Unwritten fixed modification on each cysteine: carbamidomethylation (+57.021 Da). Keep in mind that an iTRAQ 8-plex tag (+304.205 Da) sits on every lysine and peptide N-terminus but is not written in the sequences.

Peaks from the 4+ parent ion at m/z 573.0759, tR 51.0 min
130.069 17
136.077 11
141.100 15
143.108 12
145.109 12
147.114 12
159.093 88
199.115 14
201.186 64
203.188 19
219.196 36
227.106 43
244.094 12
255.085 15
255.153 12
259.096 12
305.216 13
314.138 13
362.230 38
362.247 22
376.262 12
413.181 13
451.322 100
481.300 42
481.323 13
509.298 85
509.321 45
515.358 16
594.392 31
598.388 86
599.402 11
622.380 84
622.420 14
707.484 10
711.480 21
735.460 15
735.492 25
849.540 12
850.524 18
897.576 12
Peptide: GFLINETSPEWLFK (99%)
Elemental formula: C95[13C]14H165N23[15N]2O28; Bonds covered: 7 of 13; Order taken from the database: N5-W11
Matched peaks:
451.322	y(1) +K
598.388	y(2) +F
711.480	y(3) +L
362.230	b(1) +G
509.298	b(2) +F
622.380	b(3) +L
735.460	b(4) +I
481.300	a(2)
594.392	a(3)
413.181	PEW internal
159.093	W immonium

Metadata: Organism(s): Arachis hypogaea. Sample details: run type: fraction series; material: shell; extract: high-pH reversed-phase peptide fraction; itraq channels: mixed treatment conditions. Proteins were digested with trypsin. Run on TripleTOF 5600.